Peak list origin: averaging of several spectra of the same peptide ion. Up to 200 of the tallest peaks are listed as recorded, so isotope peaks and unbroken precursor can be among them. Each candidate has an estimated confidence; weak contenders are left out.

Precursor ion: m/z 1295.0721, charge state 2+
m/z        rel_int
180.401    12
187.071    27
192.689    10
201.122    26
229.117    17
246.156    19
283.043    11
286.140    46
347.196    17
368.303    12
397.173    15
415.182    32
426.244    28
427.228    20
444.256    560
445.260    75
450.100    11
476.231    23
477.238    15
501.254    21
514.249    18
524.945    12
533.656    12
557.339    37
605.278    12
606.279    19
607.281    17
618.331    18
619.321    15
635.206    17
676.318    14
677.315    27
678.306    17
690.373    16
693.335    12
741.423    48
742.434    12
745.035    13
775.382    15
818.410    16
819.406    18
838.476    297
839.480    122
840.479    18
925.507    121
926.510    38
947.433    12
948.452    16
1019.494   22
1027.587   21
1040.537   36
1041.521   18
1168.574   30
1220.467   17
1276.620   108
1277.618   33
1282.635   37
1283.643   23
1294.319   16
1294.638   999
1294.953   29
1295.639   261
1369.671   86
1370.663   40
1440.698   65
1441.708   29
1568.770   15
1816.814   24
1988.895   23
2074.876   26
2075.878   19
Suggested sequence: DLGEVSGDSC[+58.0055]QASNQDSPPSIPTAR
ID confidence: almost certain
Modified residues: carboxymethylation on C10
Elemental formula: C103H165N31O45S
Monoisotopic mass: 2588.1297 Da
Protein: Outer membrane lipoprotein RcsF (rcsF, P69411)
Protein positions: 65-89
Species: Escherichia coli
Stretches of unproven order: D1-L2, S6-D8, S9-C10, N14-Q15, P19-S20, P22-T23, A24-R25
Annotation: {"187.071": "int GE", "201.122": "a2", "229.117": "b2", "246.156": "y2", "286.140": "b3", "397.173": "b4-H2O", "415.182": "b4", "426.244": "y4-H2O", "427.228": "y4-NH3", "444.256": "y4", "445.260": "y4 iso1", "514.249": "b5", "557.339": "y5", "741.423": "y7", "742.434": "y7 iso1", "838.476": "y8", "839.480": "y8 iso1", "840.479": "y8 iso2", "925.507": "y9", "926.510": "y9 iso1", "1040.537": "y10", "1220.467": "b12", "1282.635": "y12", "1283.643": "y12 iso1", "1369.671": "y13", "1370.663": "y13 iso1", "1440.698": "y14", "1441.708": "y14 iso1", "1568.770": "y15", "1816.814": "y17"}

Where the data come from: Source organism: Escherichia coli. Fragmentation: HCD.